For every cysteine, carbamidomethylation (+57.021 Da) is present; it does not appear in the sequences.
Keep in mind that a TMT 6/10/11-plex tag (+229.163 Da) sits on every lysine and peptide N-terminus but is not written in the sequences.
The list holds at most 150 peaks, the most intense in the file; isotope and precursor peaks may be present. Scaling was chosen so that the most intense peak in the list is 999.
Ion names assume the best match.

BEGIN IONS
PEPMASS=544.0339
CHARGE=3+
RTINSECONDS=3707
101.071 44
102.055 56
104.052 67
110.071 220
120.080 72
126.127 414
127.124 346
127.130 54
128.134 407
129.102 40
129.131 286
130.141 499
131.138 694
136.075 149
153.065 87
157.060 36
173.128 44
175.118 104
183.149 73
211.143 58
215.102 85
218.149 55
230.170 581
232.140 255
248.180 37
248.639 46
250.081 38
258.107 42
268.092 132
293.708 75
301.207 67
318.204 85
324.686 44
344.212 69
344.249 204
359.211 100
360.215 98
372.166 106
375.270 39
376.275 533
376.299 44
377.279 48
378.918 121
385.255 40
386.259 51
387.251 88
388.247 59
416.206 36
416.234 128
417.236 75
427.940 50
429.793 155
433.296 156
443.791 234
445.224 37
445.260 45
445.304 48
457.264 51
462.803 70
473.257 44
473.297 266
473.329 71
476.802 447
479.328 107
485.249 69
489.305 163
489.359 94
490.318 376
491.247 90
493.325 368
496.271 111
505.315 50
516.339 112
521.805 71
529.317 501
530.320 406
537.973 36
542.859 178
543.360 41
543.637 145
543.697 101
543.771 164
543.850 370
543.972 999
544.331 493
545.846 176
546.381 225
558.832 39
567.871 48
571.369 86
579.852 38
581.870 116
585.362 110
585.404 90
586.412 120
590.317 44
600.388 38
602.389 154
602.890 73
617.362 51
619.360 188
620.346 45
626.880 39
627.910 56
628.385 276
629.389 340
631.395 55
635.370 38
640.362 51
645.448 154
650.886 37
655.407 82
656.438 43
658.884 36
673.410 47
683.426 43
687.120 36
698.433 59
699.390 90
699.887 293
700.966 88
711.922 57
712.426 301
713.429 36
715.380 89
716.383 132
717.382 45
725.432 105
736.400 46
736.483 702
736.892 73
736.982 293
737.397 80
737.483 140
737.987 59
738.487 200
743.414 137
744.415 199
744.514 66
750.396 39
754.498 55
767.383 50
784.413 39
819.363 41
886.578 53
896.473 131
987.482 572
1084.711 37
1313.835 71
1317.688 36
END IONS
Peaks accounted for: y1 +K = 376.275; y2 +I = 489.359; y3 +G = 546.381; y4 +V = 645.448; y5 +V = 744.514; b1 +E = 359.211; b3^2 +KG = 387.251; b4 +I = 886.578; b4^2 = 443.791; b5^2 +V = 493.325; b6 +V = 1084.711; b7^2 +G = 571.369; b8^2 +I = 627.910; imm. E = 102.055; whole tag = 230.170; reporter = 126.127; reporter = 127.124; reporter = 127.130; reporter = 128.134; reporter = 129.131; reporter = 130.141; reporter = 131.138; y1 isotope = 377.279
Sequences that fit:
* EKGIVVGIK [90%]
Modified residues: only the fixed ones
Share of listed intensity explained: 26%
Bond coverage: 7 of 8
Organism: Felis catus
Precursor neutral mass: 1629.080 Da
Order taken from the database: K2-G3

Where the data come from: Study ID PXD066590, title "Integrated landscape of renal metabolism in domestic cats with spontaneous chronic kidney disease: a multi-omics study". In terms of species, the sample is from Felis catus. The protein sample was treated with trypsin for digestion. Run on Orbitrap Fusion Lumos.